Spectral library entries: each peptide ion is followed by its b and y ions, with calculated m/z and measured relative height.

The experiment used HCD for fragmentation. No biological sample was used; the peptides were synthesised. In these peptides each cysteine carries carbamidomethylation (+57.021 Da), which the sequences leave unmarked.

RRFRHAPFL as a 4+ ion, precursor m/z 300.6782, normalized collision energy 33
132.1019 88 y1
157.1084 15 b2^2+
206.1312 7 b4^3+
251.8175 100 b5^3+
275.4965 36 b6^3+
279.1703 20 y2
307.8474 55 b7^3+
308.6931 93 b4^2+
377.2226 85 b5^2+
412.7411 34 b6^2+
460.2779 18 b3
461.2675 5 b7^2+
616.3790 7 b4

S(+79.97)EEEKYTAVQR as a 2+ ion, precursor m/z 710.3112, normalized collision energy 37
175.1190 15 y1
303.1775 7 y2
402.2459 7 y3
426.0908 1 b3
433.2481 7 y7^2+
473.2831 19 y4
497.7694 3 y8^2+
562.2908 2 y9^2+
574.3307 55 y5
626.8120 1 y10^2+
737.3940 100 y6
865.4890 35 y7
994.5316 33 y8
1123.5742 7 y9

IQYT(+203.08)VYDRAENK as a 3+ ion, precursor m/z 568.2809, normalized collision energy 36
147.1128 18 y1
242.1499 100 b2
261.1557 21 y2
405.2133 10 b3
448.2170 3 y7^2+
461.2354 2 y4
497.7513 4 y8^2+
617.3365 23 y5
732.3635 20 y6
895.4268 58 y7
994.4952 43 y8

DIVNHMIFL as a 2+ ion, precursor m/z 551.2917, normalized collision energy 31
132.1019 44 y1
229.1183 21 b2
279.1703 87 y2
290.1479 2 b5^2+
328.1867 2 b3
355.6682 2 b6^2+
442.2296 2 b4
579.2885 29 b5
660.3538 3 y5
710.3290 85 b6
774.3967 2 y6
823.4131 100 b7
873.4651 13 y7
970.4815 26 b8

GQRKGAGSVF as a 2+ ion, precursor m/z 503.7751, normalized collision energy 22
166.0863 5 y1
186.0873 2 b2
265.1547 6 y2
328.1854 2 b7^2+
342.1884 2 b3
371.7014 7 b8^2+
421.2356 100 b9^2+
470.2834 3 b4
527.3049 2 b5
537.2667 2 y6
598.3420 2 b6
655.3634 2 b7
665.3617 1 y7
742.3954 4 b8
841.4639 4 b9

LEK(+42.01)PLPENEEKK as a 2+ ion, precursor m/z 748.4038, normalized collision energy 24
147.1128 2 y1
243.1339 5 b2
275.2078 4 y2
404.2504 1 y3
413.2395 61 b3
510.2922 4 b4
542.2877 4 y9^2+
623.3763 9 b5
627.3405 65 y10^2+
647.3359 2 y5
691.8618 6 y11^2+
873.4312 30 y7
986.5153 4 y8
1083.5681 100 y9
1221.5997 2 b10
1253.6736 5 y10

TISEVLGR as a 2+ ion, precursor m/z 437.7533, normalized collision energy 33
175.1190 12 y1
215.1390 9 b2
232.1404 3 y2
345.2245 5 y3
444.2929 13 y4
573.3355 7 y5
660.3675 100 y6
773.4516 1 y7

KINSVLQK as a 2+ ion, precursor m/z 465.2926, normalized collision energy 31
147.1128 47 y1
242.1863 9 b2
244.1656 2 y4^2+
275.1714 23 y2
356.2292 4 b3
388.2554 25 y3
443.2613 2 b4
487.3239 8 y4
542.3297 21 b5
574.3559 17 y5
655.4138 28 b6
688.3988 100 y6
783.4723 11 b7
801.4828 59 y7

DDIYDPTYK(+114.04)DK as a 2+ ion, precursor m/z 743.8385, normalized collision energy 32
147.1128 2 y1
231.0612 21 b2
262.1397 3 y2
344.1452 23 b3
433.2243 9 y6^2+
490.7378 1 y7^2+
504.2776 18 y3
507.2086 1 b4
622.2355 2 b5
667.3409 14 y4
768.3887 8 y5
865.4414 100 y6
980.4683 32 y7
1143.5317 28 y8
1256.6157 1 y9

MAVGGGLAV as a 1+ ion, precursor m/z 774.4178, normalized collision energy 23
189.1234 2 y2
203.0849 2 b2
302.1533 3 b3
359.1747 3 b4
359.2289 1 y4
416.1962 7 b5
416.2504 5 y5
473.2177 15 b6
473.2718 24 y6
572.3402 29 y7
586.3018 96 b7
643.3774 2 y8
657.3389 100 b8